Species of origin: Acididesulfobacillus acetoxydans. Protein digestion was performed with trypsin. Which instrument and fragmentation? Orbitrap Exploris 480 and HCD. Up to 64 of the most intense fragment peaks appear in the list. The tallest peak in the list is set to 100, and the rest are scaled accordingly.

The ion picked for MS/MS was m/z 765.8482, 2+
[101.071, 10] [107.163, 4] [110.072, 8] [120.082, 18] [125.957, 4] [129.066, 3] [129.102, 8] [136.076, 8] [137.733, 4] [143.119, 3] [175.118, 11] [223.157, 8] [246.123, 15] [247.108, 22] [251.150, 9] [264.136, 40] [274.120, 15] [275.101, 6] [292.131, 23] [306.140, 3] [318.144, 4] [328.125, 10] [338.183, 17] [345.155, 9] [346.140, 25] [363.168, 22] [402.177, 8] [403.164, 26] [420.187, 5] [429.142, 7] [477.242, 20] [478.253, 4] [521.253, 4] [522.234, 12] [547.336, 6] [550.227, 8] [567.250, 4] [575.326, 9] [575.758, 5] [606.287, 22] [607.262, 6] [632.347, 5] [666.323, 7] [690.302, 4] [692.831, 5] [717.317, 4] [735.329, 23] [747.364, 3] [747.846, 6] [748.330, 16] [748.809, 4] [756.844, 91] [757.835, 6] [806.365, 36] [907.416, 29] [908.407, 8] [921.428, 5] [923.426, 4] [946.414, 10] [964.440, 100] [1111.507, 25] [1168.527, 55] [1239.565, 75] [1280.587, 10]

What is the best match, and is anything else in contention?
QYAGFGTAEETNSR
Probability correct: 0.99

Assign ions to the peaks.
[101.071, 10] [a1+] [107.163, 4] [none] [110.072, 8] [none] [120.082, 18] [Imm-F] [125.957, 4] [none] [129.066, 3] [AG internal] [129.102, 8] [none] [136.076, 8] [Imm-Y] [137.733, 4] [none] [143.119, 3] [none] [175.118, 11] [y1+] [223.157, 8] [none] [246.123, 15] [none] [247.108, 22] [none] [251.150, 9] [none] [264.136, 40] [a2+] [274.120, 15] [b2-H2O+] [275.101, 6] [b2-NH3+] [292.131, 23] [b2+] [306.140, 3] [none] [318.144, 4] [none] [328.125, 10] [none] [338.183, 17] [none] [345.155, 9] [b3-H2O+] [346.140, 25] [b3-NH3+] [363.168, 22] [b3+] [402.177, 8] [b4-H2O+] [403.164, 26] [b4-NH3+] [420.187, 5] [b4+] [429.142, 7] [none] [477.242, 20] [y4+] [478.253, 4] [none] [521.253, 4] [none] [522.234, 12] [none] [547.336, 6] [none] [550.227, 8] [b5-NH3+] [567.250, 4] [none] [575.326, 9] [none] [575.758, 5] [y11-H2O++] [606.287, 22] [y5+] [607.262, 6] [none] [632.347, 5] [none] [666.323, 7] [none] [690.302, 4] [none] [692.831, 5] [none] [717.317, 4] [y6-H2O+] [735.329, 23] [y6+] [747.364, 3] [none] [747.846, 6] [none] [748.330, 16] [none] [748.809, 4] [none] [756.844, 91] [p-H2O++] [757.835, 6] [none] [806.365, 36] [y7+] [907.416, 29] [y8+] [908.407, 8] [none] [921.428, 5] [none] [923.426, 4] [none] [946.414, 10] [y9-H2O+] [964.440, 100] [y9+] [1111.507, 25] [y10+] [1168.527, 55] [y11+] [1239.565, 75] [y12+] [1280.587, 10] [none]

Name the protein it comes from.
Methylmalonyl-CoA mutase (DEACI_2477, A0A8S0W3L3), residues 84 to 97.

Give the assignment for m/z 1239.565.
That's y12+ at m/z 1239.565, in other words the last 12 residues (AGFGTAEETNSR), charge 1+.

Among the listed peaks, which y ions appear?
y1, y4, y5, y6, y7, y8, y9, y10, y11 and y12.